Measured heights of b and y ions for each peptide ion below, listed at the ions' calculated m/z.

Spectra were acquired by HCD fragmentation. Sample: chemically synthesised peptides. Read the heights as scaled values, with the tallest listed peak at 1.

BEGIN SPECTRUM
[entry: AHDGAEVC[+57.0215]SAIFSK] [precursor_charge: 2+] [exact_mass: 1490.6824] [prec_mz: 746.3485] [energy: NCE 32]
ProductMz;relative abundance;annotation
209.103;1.00;b2
1283.594;0.45;y12
381.213;0.42;y3
710.830;0.32;y13^2+
234.145;0.31;y2
324.130;0.29;b3
1168.567;0.25;y11
998.400;0.24;b10
1111.484;0.19;b11
812.397;0.18;y7
581.231;0.16;b6
147.113;0.15;y1
680.300;0.15;b7
494.297;0.14;y4
452.189;0.14;b5
1040.508;0.12;y9
911.466;0.12;y8
652.366;0.09;y6
927.362;0.09;b9
381.152;0.09;b4
565.334;0.06;y5
840.331;0.06;b8
1258.552;0.04;b12
464.185;0.02;b9^2+
340.654;0.02;b7^2+
499.703;0.02;b10^2+
420.669;0.02;b8^2+
1345.584;0.02;b13
END SPECTRUM

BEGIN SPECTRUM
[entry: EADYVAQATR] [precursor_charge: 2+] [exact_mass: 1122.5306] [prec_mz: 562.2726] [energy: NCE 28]
ProductMz;relative abundance;annotation
546.299;1.00;y5
645.368;0.46;y6
923.458;0.22;y8
475.262;0.19;y4
808.431;0.16;y7
347.204;0.13;y3
316.114;0.11;b3
201.087;0.06;b2
479.177;0.06;b4
578.246;0.05;b5
276.167;0.04;y2
175.119;0.03;y1
994.495;0.02;y9
404.719;0.01;y7^2+
649.283;0.01;b6
323.188;0.01;y6^2+
END SPECTRUM

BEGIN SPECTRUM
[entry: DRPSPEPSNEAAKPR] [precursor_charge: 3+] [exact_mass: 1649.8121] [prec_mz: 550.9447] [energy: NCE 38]
ProductMz;relative abundance;annotation
682.315;1.00;b6
542.341;0.41;y5
456.220;0.39;b4
471.304;0.34;y4
175.119;0.33;y1
785.426;0.24;y7
272.172;0.23;y2
671.383;0.23;y6
485.259;0.21;y9^2+
872.458;0.17;y8
969.511;0.12;y9
271.674;0.09;y5^2+
277.140;0.08;b5^2+
341.661;0.07;b6^2+
272.135;0.07;b2
END SPECTRUM

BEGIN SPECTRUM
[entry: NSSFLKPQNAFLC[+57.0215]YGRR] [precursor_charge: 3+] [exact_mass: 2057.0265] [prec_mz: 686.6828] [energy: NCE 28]
ProductMz;relative abundance;annotation
691.343;1.00;y11^2+
755.391;0.34;y12^2+
811.933;0.31;y13^2+
928.983;0.23;y15^2+
885.467;0.20;y14^2+
202.082;0.13;b2
175.119;0.05;y1
289.114;0.04;b3
436.183;0.04;b4
549.267;0.03;b5
972.499;0.03;y16^2+
521.766;0.02;y8^2+
642.817;0.02;y10^2+
711.336;0.02;y5
578.788;0.01;y9^2+
412.713;0.01;y6^2+
544.280;0.01;b10^2+
942.465;0.01;b16^2+
824.420;0.01;y6
486.248;0.01;y7^2+
276.156;0.01;y4^2+
END SPECTRUM

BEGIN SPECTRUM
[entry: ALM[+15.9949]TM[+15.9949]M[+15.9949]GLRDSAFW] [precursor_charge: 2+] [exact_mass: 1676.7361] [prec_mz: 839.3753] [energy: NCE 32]
ProductMz;relative abundance;annotation
352.166;1.00;y2
205.097;0.93;y1
781.363;0.38;y6
951.468;0.37;y8
1326.585;0.33;b12
185.128;0.32;b2
1098.504;0.24;y9
332.164;0.24;b3
1346.587;0.23;y11
628.278;0.17;b11^2+
584.762;0.12;b10^2+
1245.539;0.11;y10
433.212;0.11;b4
1473.653;0.09;b13
1255.548;0.09;b11
663.796;0.08;b12^2+
580.247;0.07;b5
END SPECTRUM

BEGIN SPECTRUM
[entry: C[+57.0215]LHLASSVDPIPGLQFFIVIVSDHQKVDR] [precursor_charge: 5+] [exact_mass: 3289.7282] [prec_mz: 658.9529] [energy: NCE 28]
ProductMz;relative abundance;annotation
700.053;1.00;y18^3+
983.461;0.32;b9
648.357;0.28;y11^2+
984.486;0.20;y8
598.823;0.19;y10^2+
1049.576;0.17;y18^2+
492.234;0.16;b9^2+
851.967;0.16;y14^2+
542.281;0.15;y9^2+
778.433;0.14;y13^2+
540.761;0.14;b10^2+
704.899;0.14;y12^2+
492.746;0.12;y8^2+
175.119;0.11;y1
595.302;0.10;b5
391.717;0.09;y6^2+
769.366;0.09;b7
782.427;0.08;y6
1001.049;0.08;y17^2+
682.334;0.07;b6
524.265;0.07;b4
868.435;0.07;b8
868.445;0.07;b16^2+
411.181;0.06;b3
1083.554;0.06;y9
915.997;0.06;y15^2+
1196.638;0.04;y10
808.441;0.03;y21^3+
897.454;0.03;y7
972.539;0.03;y16^2+
1193.598;0.03;b11
737.748;0.03;y19^3+
597.303;0.03;b11^2+
870.474;0.03;y23^3+
1080.514;0.02;b10
389.214;0.02;y3
1197.648;0.02;b22^2+
517.309;0.02;y4
385.187;0.02;b7^2+
1295.707;0.02;y11
434.721;0.02;b8^2+
449.230;0.02;y7^2+
274.122;0.01;b2
END SPECTRUM

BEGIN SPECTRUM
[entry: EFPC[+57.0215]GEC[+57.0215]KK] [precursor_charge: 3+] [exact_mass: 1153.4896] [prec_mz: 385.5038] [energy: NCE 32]
ProductMz;relative abundance;annotation
147.113;1.00;y1
781.333;0.82;y6
439.697;0.54;y7^2+
621.302;0.49;y5
435.238;0.28;y3
391.170;0.24;y6^2+
275.208;0.14;y2
218.123;0.11;y3^2+
311.155;0.07;y5^2+
564.281;0.06;y4
END SPECTRUM

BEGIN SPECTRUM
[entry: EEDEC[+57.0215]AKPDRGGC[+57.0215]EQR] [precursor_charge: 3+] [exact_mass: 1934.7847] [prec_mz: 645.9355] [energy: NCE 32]
ProductMz;relative abundance;annotation
537.741;1.00;y9^2+
839.357;0.58;y14^2+
717.322;0.50;y12^2+
637.307;0.49;y11^2+
601.788;0.34;y10^2+
781.844;0.25;y13^2+
303.178;0.24;y2
431.701;0.22;y7^2+
903.878;0.09;y15^2+
259.092;0.08;b2
706.294;0.06;y6
175.119;0.06;y1
817.315;0.06;b14^2+
374.119;0.03;b3
489.215;0.03;y8^2+
503.162;0.02;b4
1074.404;0.02;b9
649.272;0.01;y5
752.793;0.01;b13^2+
881.344;0.01;b15^2+
592.251;0.01;y4
END SPECTRUM

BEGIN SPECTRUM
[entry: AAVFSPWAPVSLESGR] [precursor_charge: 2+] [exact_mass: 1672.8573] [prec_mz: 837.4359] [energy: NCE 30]
ProductMz;relative abundance;annotation
1198.621;1.00;y11
844.452;0.77;y8
242.150;0.38;b3
599.814;0.32;y11^2+
915.489;0.31;y9
1285.654;0.30;y12
1101.569;0.13;y10
1432.722;0.10;y13
476.250;0.09;b5
319.172;0.07;y3
648.331;0.07;y6
458.248;0.07;y9^2+
643.330;0.06;y12^2+
143.081;0.05;b2
389.218;0.02;b4
830.420;0.02;b8
759.382;0.02;b7
422.730;0.02;y8^2+
232.140;0.02;y2
175.119;0.02;y1
END SPECTRUM